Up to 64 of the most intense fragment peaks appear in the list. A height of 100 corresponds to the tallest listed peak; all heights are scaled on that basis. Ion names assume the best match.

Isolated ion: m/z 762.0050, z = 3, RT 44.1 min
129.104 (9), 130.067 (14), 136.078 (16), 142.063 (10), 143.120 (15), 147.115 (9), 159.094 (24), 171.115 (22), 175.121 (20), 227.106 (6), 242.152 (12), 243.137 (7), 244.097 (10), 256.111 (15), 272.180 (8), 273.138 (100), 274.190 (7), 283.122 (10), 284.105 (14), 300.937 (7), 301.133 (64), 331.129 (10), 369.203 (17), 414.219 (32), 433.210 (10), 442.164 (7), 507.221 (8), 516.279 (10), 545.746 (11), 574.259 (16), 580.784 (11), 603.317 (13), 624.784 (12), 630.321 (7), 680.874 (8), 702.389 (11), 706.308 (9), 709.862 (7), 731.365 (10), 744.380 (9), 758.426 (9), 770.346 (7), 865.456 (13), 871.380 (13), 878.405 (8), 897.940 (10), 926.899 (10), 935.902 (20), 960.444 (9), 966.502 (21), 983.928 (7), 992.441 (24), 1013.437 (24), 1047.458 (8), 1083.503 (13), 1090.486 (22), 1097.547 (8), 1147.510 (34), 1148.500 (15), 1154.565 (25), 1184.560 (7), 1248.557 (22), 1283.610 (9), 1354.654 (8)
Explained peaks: 175.12 is y1 +R, 369.20 is y3 +GH, 516.28 is y4 +F, 630.32 is y5 +N, 731.37 is y6 +T, 878.41 is y7 +M[+15.9949], 1090.49 is y9 +PD, 545.75 is y9^2, 1147.51 is y10 +G, 574.26 is y10^2, 1248.56 is y11 +T, 624.78 is y11^2, 706.31 is y12^2 +Y, 770.35 is y13^2 +Q, 871.38 is y15^2 +SD, 935.90 is y16^2 +E, 992.44 is y17^2 +I, 301.13 is b2 +NW, 414.22 is b3 +I, 1184.56 is y11-CH4SO, 926.90 is y16-H2O^2, 960.44 is y17-CH4SO^2, 983.93 is y17-NH3^2, 283.12 is b2-H2O, 284.11 is b2-NH3, 273.14 is a2, 243.14 is int. IE, 244.10 is int. DQ, 331.13 is int. SDQ, 136.08 is Y immonium, 159.09 is W immonium
Rank 1: NWIESDQYTGPDM[+15.9949]TNFGHR
Confidence in the match: 99%
Close rivals: none found
Formula: C98H138N28O34S; Precursor mass error: +12.3 ppm; Intensity explained: 60%; Bond coverage: 14 of 18; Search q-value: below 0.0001; Observed mass: 2282.993 Da; Residues the ladder does not order: N1-W2, S5-D6, P11-D12, G17-H18
Looks chimeric with: VAAEGMTYVAVDGNK/2 at m/z 762.88, with 147.12 is y1, 171.12 is b2, 242.15 is b3, 433.21 is y4, 603.32 is y6, 702.39 is y7, 865.46 is y8, 966.50 is y9, 1097.55 is y10, 1154.57 is y11, 1283.61 is y12, 1354.65 is y13

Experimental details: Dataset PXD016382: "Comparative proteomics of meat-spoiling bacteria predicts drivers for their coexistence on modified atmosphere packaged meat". Sample details: material: bacterial cells; medium: meat simulation medium; time: exponential growth phase. Digested with trypsin. The spectra come from Q Exactive HF-X, and fragmentation was by HCD.